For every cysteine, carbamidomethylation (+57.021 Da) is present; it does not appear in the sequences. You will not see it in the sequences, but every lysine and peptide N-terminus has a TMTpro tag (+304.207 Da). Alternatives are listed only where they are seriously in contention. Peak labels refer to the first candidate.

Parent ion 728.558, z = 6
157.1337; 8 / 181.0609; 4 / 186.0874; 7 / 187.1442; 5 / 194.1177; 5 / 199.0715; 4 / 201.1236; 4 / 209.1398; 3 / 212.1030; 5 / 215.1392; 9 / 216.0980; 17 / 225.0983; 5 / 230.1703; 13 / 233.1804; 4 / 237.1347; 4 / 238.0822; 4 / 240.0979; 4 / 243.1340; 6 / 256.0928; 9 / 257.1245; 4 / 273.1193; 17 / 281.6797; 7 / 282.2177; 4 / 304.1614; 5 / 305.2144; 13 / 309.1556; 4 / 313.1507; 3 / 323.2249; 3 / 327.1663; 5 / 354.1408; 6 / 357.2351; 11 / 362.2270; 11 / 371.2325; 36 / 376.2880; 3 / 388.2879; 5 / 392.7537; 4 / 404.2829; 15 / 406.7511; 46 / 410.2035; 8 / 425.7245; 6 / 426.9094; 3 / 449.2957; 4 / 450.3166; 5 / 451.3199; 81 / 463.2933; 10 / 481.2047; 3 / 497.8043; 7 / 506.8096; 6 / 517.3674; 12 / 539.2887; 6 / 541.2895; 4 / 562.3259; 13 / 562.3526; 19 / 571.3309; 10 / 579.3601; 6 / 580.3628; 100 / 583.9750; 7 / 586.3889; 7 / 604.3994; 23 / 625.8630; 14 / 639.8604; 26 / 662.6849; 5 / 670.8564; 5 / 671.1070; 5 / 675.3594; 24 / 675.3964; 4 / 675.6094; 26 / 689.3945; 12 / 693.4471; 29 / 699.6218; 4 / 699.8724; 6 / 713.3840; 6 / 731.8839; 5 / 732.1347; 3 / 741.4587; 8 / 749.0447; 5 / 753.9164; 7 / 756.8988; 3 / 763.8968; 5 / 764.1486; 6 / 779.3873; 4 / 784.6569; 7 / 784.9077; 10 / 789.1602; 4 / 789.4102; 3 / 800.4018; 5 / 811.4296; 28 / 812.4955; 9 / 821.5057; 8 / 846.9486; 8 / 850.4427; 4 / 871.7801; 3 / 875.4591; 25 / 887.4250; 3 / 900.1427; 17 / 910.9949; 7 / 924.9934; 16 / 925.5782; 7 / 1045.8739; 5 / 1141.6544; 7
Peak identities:
186.0874	internal QG
187.1442	internal TL-CO
201.1236	internal IS
209.1398	internal HV-CO
215.1392	internal TL
216.0980	internal SQ
225.0983	internal SH
237.1347	internal HV
243.1340	internal IE
257.1245	internal QGA
273.1193	internal SQG
281.6797	y2-H2O^2
305.2144	cleaved tag
309.1556	internal PTQ-H2O
327.1663	internal PTQ
354.1408	internal SEH
362.2270	b4-H2O^2
371.2325	b4^2
376.2880	a1
404.2829	b1
406.7511	b5^2
426.9094	b9^3
451.3199	y1
463.2933	b6^2
481.2047	internal HVED
497.8043	b7-H2O^2
506.8096	b7^2
517.3674	b2
541.2895	b12^3
562.3259	b8-H2O^2
562.3526	y2-H2O
571.3309	b8^2
580.3628	y2
583.9750	b14^3
586.3889	b3-H2O
604.3994	b3
625.8630	y9^2
639.8604	b9^2
662.6849	b16^3
689.3945	b10^2
693.4471	y3
741.4587	b4
749.0447	b19^3
753.9164	b11^2
811.4296	b12^2
812.4955	b5
821.5057	y5
846.9486	b13^2
875.4591	b14^2
924.9934	b15^2
925.5782	b6
1141.6544	b8
Top candidate: VISHAISEHVEDAGVHSGDATLM(+15.99)LPTQTISQGAIEK
Certainty: 0.90
PTMs: oxidation on M23; Molecular formula: C176[13C]14H311N47[15N]4O63S; Monoisotopic mass: 4365.2772 Da; Matched intensity: 71%; Backbone bonds with an ion: 22 of 35; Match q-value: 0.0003; Protein match: Carbamoyl-phosphate synthase [ammonia], mitochondrial (Cps1, P07756); Location: 1187-1222; Protein's organism: Rattus norvegicus; Stretches of unproven order: S17-D19, A20-Q27, T28-Q31, G32-A33

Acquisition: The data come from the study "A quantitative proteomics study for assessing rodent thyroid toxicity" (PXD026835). Organism: Rattus norvegicus. Sample conditions: strain: Wistar (RjHan:WI), male; material: liver; fraction: 2. The protease here was trypsin. Acquisition: HCD on Q Exactive HF.